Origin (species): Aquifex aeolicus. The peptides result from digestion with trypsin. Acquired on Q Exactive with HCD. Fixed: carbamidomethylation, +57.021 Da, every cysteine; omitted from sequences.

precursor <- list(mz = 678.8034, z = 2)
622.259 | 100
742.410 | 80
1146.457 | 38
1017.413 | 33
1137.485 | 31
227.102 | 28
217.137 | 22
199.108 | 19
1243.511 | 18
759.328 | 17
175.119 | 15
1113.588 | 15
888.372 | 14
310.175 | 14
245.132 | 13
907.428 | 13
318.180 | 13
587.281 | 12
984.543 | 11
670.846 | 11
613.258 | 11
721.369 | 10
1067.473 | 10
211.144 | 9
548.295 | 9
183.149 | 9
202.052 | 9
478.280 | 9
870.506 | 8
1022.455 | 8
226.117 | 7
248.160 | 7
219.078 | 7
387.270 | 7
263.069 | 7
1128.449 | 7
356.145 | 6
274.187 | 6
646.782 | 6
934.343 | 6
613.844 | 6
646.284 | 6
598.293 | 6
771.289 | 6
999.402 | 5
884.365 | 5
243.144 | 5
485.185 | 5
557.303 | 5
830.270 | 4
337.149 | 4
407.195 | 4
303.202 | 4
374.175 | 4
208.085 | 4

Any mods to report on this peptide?
No reportable modification.

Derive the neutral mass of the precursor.
The neutral mass is 1355.592 Da, from (m/z − 1.00728) × 2.

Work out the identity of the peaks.
m/z 310.175: y2 +YK
m/z 587.281: y4 +NY
m/z 759.328: y6 +GD
m/z 888.372: y7 +E
m/z 1017.413: y8 +E
m/z 1146.457: y9 +E
m/z 1243.511: y10 +P
m/z 622.259: y10++
m/z 211.144: b2 +IP
m/z 884.365: b8
m/z 999.402: y8-H2O
m/z 1128.449: y9-H2O
m/z 613.258: y10-H2O++
m/z 183.149: a2
m/z 356.145: int(PEE)
m/z 485.185: int(PEEE)

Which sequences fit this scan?
IPEEEGDNYYK
Posterior probability: 99%
Other candidates: nothing close

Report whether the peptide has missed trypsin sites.
Zero missed sites.

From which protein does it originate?
Adhesion B (yfeA, O66870), residues 252 to 262.

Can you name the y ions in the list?
y2, y4, y6, y7, y8, y9 and y10.

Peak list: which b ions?
b2 and b8.